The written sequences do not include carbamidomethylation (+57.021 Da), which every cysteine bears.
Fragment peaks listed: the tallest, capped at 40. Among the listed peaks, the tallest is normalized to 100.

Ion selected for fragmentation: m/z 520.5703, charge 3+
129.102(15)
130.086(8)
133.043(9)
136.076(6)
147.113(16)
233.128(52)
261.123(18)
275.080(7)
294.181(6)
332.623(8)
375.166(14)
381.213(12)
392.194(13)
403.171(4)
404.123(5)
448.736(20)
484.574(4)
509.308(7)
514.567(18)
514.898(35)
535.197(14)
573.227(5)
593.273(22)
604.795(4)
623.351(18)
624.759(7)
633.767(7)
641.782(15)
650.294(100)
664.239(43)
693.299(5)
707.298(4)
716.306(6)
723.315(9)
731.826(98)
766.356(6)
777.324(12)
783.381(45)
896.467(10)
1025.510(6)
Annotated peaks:
650.294  y10++
731.826  y11++
233.128  a2
783.381  y6
664.239  b5
514.898  precursor-NH3+++
593.273  y9++
448.736  y7++
261.123  b2
514.567  precursor-H2O+++
623.351  y5
147.113  y1
641.782  y10-NH3++
129.102  y1-H2O
375.166  b3
535.197  b4
392.194  y6++
381.213  y3
777.324  b6
896.467  y7
133.043  immonium C(cam)
723.315  y11-NH3++
130.086  y1-NH3
275.080  internal-NC
633.767  b10++
624.759  b10-H2O++
509.308  y4
766.356  y6-NH3
136.076  immonium Y
294.181  y2
1025.510  y8
404.123  internal-NCE
707.298  b11++
Peptide call: PYNCEICNKSFK
Chance of being right: 99%
Modified residues: only the fixed ones
Molecular formula: C67H102N18O21S2
Theoretical neutral mass: 1558.6908 Da
Precursor mass error: -1.1 ppm
Bond coverage: 11 of 11
Neutral mass: 1558.689 Da

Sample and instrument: Sample details: run type: standard. MS/MS fragmentation: HCD. No biological sample was used; the peptides were synthesised.